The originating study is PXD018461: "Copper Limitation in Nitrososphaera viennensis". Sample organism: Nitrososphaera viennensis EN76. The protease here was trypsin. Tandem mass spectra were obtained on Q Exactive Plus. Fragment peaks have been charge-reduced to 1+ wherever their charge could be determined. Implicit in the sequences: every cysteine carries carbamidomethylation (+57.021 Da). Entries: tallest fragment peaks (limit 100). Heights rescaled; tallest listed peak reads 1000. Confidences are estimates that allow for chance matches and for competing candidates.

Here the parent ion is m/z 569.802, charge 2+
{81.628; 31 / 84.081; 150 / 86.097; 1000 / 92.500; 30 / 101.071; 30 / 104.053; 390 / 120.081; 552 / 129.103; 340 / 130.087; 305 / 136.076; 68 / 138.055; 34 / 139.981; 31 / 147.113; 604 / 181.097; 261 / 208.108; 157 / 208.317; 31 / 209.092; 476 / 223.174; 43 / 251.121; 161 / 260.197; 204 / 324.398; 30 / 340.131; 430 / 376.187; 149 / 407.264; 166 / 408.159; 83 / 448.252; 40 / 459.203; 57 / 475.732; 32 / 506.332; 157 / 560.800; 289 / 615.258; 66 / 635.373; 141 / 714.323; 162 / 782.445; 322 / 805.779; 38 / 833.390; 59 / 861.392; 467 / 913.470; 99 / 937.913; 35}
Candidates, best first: {"QPMFEVFIK": "99%"}
Mods: none | Chemical formula: C55H83N11O13S | Calculated monoisotopic mass: 1137.5893 Da | Matched intensity: 86% | Bonds covered: 6 of 8 | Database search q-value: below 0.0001 | Protein match: Uncharacterized protein (NVIE_005330, A0A060HDC1) | Organism: Nitrososphaera viennensis | Order not shown by the fragments: Q1-M3
Assigned peaks:
86.097,imm L/I
147.113,y(1)
120.081,imm F
209.092,b(2)-17
861.392,b(7)-18
340.131,b(3)-17
104.053,imm M
129.103,y(1)-18
782.445,y(6)
130.087,y(1)-17
560.800,p-18^2
260.197,y(2)
407.264,y(3)
714.323,b(6)-18
208.108,b(2)-18
506.332,y(4)
84.081,imm K-17
376.187,FEV internal
635.373,y(5)
408.159,MFE internal
615.258,b(5)-18
101.071,a(1)